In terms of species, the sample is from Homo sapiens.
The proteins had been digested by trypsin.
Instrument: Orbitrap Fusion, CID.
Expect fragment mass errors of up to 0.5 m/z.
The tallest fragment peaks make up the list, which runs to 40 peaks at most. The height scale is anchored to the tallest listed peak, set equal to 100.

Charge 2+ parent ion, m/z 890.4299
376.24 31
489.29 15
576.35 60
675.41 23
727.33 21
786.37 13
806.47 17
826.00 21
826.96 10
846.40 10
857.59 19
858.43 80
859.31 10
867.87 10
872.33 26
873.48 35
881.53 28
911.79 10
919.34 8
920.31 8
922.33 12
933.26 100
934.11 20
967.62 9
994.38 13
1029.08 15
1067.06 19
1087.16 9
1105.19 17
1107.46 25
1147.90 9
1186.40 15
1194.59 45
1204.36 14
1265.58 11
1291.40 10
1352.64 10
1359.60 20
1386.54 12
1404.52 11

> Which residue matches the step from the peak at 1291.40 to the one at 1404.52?
Difference 113.12, in line with leucine or isoleucine (L/I) (residue mass 113.08).

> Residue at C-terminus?
Lysine (K).

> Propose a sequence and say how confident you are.
1. YYTSASGDEMVSLK(tmt) (prob. 0.90)

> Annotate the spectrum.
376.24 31 y1
489.29 15 y2
576.35 60 y3
675.41 23 y4
727.33 21 y12++
786.37 13 n/a
806.47 17 y5
826.00 21 n/a
826.96 10 n/a
846.40 10 n/a
857.59 19 n/a
858.43 80 n/a
859.31 10 n/a
867.87 10 n/a
872.33 26 n/a
873.48 35 n/a
881.53 28 precursor-H2O++
911.79 10 n/a
919.34 8 n/a
920.31 8 n/a
922.33 12 n/a
933.26 100 n/a
934.11 20 n/a
967.62 9 n/a
994.38 13 n/a
1029.08 15 n/a
1067.06 19 n/a
1087.16 9 n/a
1105.19 17 n/a
1107.46 25 y8
1147.90 9 n/a
1186.40 15 b11-H2O
1194.59 45 y9
1204.36 14 b11
1265.58 11 y10
1291.40 10 b12
1352.64 10 y11
1359.60 20 n/a
1386.54 12 b13-H2O
1404.52 11 b13

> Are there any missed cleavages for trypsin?
No.

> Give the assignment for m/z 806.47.
The m/z 806.47 peak is y5, meaning the last 5 residues (MVSLK), charge 1+.